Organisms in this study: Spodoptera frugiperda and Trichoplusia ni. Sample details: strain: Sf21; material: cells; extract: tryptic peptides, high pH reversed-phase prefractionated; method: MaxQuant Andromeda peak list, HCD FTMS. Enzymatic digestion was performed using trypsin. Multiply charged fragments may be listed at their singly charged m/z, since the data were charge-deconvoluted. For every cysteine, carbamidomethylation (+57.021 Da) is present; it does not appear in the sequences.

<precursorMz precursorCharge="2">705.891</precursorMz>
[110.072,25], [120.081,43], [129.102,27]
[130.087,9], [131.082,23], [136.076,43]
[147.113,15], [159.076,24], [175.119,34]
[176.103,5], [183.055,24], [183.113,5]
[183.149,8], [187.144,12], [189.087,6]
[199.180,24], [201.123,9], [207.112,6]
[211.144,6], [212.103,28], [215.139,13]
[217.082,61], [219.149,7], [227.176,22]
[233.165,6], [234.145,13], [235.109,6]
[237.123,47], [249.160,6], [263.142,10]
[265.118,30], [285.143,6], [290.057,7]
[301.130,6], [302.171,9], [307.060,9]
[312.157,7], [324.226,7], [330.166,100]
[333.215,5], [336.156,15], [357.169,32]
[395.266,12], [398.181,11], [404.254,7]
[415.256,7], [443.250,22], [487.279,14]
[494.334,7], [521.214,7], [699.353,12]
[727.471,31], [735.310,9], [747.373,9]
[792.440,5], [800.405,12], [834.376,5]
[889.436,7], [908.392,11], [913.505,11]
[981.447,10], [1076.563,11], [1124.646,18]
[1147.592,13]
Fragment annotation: 147.113 [y1], 234.145 [y2], 333.215 [y3], 404.254 [y4], 727.471 [y7], 1124.646 [y10], 159.076 [b2], 129.102 [y1-H2O], 130.087 [y1-NH3], 131.082 [a2]
Rank 1: SAQPNWPLLAVSK (prob. 0.90)
Mods: none; Molecular formula: C65H103N17O18; Theoretical neutral mass: 1409.7667 Da; Bonds covered: 7 of 12; Observed mass: 1409.767 Da; Specificity: one end was not made by the enzyme